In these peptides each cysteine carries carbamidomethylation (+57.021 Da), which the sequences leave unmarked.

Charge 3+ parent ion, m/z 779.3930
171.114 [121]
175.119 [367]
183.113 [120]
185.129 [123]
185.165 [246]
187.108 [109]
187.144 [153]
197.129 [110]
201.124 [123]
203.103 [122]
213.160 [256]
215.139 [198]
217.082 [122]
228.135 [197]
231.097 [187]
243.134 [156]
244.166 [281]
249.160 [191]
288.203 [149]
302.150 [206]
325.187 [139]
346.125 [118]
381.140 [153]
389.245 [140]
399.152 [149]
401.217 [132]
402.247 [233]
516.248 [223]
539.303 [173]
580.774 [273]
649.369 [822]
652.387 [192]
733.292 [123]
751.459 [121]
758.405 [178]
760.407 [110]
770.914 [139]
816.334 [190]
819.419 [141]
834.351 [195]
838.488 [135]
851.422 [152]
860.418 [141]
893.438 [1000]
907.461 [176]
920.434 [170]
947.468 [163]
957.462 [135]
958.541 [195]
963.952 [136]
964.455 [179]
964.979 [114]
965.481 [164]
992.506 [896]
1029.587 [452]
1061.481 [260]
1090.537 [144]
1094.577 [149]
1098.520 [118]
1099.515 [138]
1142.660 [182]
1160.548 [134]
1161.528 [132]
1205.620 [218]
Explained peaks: y1 175.12 | y2 288.20 | y5 649.37 | y5(2+) 325.19 | y7 893.44 | y8 992.51 | y10 1205.62 | b2 185.13 | y6-H2O 760.41 | internal PGF 302.15 | internal PGFV 401.22 | internal PGFVD 516.25
Assignment: AIPGFVDGCTLNVVDEPYTIR (0.90)
Modifications: only the fixed ones | Formula: C104H162N26O33S | Calculated monoisotopic mass: 2335.1518 Da | Precursor mass error: +2.3 ppm | Share of listed intensity explained: 33% | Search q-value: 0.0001 | Residues whose order the peaks leave open: A1-I2, P3-L11, N12-V13, D15-E16, P17-T19

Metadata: The sample was digested using trypsin. MS/MS fragmentation: HCD.